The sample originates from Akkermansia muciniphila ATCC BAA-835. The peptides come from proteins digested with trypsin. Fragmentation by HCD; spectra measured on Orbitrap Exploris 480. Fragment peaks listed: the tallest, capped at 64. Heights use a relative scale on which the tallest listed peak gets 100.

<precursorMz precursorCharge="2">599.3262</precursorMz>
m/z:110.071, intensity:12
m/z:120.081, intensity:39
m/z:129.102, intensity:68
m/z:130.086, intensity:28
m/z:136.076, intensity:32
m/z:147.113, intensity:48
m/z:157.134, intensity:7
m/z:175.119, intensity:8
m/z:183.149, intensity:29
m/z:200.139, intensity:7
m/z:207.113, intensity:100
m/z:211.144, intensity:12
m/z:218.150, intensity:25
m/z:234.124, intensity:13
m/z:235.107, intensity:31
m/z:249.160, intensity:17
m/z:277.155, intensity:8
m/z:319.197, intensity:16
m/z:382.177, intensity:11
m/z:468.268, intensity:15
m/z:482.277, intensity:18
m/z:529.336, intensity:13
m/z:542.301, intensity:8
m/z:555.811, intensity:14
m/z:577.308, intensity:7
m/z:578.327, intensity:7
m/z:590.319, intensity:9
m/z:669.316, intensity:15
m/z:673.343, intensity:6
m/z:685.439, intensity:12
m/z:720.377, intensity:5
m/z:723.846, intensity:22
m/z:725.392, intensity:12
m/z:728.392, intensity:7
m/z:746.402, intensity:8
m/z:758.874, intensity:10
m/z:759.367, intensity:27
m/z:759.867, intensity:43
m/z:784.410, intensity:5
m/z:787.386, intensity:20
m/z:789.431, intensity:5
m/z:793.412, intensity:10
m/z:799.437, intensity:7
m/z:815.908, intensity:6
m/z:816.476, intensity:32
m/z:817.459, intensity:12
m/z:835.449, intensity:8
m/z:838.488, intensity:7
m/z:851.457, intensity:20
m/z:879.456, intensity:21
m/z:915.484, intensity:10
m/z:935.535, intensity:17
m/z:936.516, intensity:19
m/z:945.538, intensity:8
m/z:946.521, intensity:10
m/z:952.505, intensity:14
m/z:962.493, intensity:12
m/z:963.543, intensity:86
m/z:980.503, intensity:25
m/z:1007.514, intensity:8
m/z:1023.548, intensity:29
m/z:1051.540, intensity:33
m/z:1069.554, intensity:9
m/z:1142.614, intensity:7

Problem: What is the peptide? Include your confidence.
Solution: {"SFFMRPITAK": "99%"}

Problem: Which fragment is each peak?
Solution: 120.081: imm F | 129.102: y(1)-H2O | 130.086: y(1)-NH3 | 147.113: y(1) | 183.149: internal PI-CO | 200.139: y(2)-H2O | 207.113: a(2) | 211.144: internal PI | 218.150: y(2) | 235.107: b(2) | 319.197: y(3) | 382.177: b(3) | 482.277: y(8)^2 | 529.336: y(5) | 555.811: y(9)^2 | 590.319: precursor-H2O^2 | 669.316: b(5) | 685.439: y(6) | 816.476: y(7) | 851.457: a(7) | 879.456: b(7) | 945.538: y(8)-H2O | 946.521: y(8)-NH3 | 952.505: a(8) | 962.493: b(8)-H2O | 963.543: y(8) | 980.503: b(8) | 1023.548: a(9) | 1051.540: b(9)